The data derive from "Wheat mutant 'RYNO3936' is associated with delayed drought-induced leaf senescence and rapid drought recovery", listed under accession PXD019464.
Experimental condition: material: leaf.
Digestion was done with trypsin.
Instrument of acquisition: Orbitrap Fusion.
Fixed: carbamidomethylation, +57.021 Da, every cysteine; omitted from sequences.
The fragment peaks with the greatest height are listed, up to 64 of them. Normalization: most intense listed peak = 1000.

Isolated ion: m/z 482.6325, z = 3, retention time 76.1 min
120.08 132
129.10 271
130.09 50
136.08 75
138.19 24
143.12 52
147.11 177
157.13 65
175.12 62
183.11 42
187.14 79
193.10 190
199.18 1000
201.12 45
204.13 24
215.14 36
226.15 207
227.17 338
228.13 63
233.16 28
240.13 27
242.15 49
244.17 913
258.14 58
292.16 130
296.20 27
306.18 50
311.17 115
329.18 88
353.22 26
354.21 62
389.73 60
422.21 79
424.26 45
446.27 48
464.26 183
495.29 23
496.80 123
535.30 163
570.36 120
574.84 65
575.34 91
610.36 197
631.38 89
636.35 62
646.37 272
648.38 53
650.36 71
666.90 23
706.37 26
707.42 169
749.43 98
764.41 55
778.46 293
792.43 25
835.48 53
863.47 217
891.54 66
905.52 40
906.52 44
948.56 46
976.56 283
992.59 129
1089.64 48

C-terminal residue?
Lysine, symbol K.

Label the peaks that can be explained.
y1 at 147.11; y2 at 244.17; y6 at 570.36; y7 at 707.42; y7^2+ at 354.21; y8 at 778.46; y8^2+ at 389.73; y9 at 891.54; y9^2+ at 446.27; y10 at 992.59; y10^2+ at 496.80; y12^2+ at 574.84; y13^2+ at 610.36; y14^2+ at 666.90; b2 at 227.17; b12 at 1089.64; y1-H2O at 129.10; y1-NH3 at 130.09; y2-H2O at 226.15; a2 at 199.18; internal VT-H2O at 183.11; internal TI-CO at 187.14; internal VT at 201.12; internal TI at 215.14; internal AGV at 228.13; internal GVT-H2O at 240.13; internal LAG at 242.15; internal GVT at 258.14; internal AGVT at 329.18; y12^2+ M+1 at 575.34

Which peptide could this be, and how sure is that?
LLAGVTIAHGGVIPK - very strong

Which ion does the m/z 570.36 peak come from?
You are looking at y6 at m/z 570.36, which corresponds to the last 6 residues (GGVIPK), charge 1+.

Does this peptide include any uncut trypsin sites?
No site was missed.

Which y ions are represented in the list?
y1, y2, y6, y7, y8, y9, y10, y12, y13 and y14.

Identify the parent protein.
Histone H2A (LOC123121772, A0A3B6MU88), residues 108 to 122; it is shared, with other genes numbering 8.